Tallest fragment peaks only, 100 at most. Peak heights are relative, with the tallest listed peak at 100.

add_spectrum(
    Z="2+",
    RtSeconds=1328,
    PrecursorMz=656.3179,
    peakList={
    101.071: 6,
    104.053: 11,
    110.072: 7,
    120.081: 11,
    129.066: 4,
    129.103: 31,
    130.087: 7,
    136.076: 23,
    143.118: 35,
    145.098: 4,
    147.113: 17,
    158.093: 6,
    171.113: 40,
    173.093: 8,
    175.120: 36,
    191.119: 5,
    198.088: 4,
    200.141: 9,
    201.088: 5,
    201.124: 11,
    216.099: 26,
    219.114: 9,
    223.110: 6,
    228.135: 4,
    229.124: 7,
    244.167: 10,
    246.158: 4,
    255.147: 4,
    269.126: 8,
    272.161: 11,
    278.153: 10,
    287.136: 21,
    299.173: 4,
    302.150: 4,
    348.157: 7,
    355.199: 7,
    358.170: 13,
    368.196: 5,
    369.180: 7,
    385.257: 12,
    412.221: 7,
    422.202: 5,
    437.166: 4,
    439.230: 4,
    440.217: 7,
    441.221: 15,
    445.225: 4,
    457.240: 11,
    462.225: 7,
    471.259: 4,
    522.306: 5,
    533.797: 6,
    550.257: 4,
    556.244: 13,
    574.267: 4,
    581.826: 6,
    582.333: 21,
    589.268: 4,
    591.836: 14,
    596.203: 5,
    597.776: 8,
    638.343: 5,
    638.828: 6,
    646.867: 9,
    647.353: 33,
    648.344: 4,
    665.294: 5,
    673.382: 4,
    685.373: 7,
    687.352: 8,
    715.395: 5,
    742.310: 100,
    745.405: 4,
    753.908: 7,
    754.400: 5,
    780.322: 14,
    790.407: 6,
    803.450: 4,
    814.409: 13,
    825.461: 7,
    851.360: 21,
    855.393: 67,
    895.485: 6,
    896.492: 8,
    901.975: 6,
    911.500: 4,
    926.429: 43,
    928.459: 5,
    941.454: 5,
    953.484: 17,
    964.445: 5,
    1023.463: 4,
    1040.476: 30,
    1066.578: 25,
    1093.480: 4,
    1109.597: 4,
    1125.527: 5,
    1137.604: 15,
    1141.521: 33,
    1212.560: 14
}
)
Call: VATNALGEDYMK (confidence 0.99)
Mods: none
Calculated monoisotopic mass: 1310.6177 Da
Intensity explained: 54%
Bond coverage: 10 of 11
Protein match: Adenylylsulfate reductase subunit A (SAMN02745219_03058, A0A1M6L506)
Residues: 268-279
Observed mass: 1310.621 Da
Peptide ends: one end was not made by the enzyme
Peak labels: 104.05 imm M, 129.10 y1-18, 130.09 y1-17, 136.08 imm Y, 143.12 a2, 145.10 int AT-28, 147.11 y1, 171.11 b2, 173.09 int AT, 198.09 int TN-18, 216.10 int TN, 244.17 a3, 269.13 int ATN-18, 272.16 b3, 278.15 y2, 287.14 int ATN, 299.17 int NAL, 358.17 int ATNA, 368.20 b4-18, 369.18 b4-17, 439.23 b5-18, 440.22 b5-17, 441.22 y3, 457.24 b5, 556.24 y4, 597.78 y11-18^2, 742.31 y6, 855.39 y7, 926.43 y8, 1040.48 y9, 1141.52 y10, 1212.56 y11

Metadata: The specimen is from Desulfofundulus sp. TPOSR. The sample: strain: TPOSR (DSM 110707); genome: GCF_011393055.1; material: cells; treatment: lactate (20 mM) as electron donor; time: mid-exponential phase. Digestion: trypsin. Instrument = Orbitrap Exploris 480; fragmentation = HCD.